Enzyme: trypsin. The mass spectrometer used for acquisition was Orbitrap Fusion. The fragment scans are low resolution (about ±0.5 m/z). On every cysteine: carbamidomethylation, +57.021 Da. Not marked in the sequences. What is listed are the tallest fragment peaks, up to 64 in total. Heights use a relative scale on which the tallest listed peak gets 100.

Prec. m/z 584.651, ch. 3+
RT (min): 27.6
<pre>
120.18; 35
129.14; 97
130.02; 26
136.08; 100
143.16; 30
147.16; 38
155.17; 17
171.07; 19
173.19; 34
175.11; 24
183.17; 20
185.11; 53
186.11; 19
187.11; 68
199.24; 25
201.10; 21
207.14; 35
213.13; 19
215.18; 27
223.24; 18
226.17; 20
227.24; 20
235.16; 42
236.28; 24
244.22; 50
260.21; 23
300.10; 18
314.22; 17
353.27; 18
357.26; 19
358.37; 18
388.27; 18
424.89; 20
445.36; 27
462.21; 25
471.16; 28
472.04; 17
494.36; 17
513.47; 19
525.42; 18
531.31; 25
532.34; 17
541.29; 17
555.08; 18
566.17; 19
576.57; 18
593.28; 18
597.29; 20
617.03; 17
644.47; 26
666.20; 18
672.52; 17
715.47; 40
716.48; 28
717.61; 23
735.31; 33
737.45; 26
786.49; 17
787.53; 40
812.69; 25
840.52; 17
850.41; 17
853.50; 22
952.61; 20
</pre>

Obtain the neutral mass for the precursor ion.
1750.931 Da, from (m/z − 1.00728) × 3.

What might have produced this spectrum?
KDALIVDM(ox)IHENIPK
Reliability: 99%
Close rivals: nothing close

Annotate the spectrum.
y1-H2O 129.14
y1 147.16
b2-H2O or y2-H2O 226.17
y2 or b2 244.22
y3 357.26
b5 541.29
y6 737.45
y14(2+) 812.69

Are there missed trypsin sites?
Cleavage was missed after K1, for a total of 1.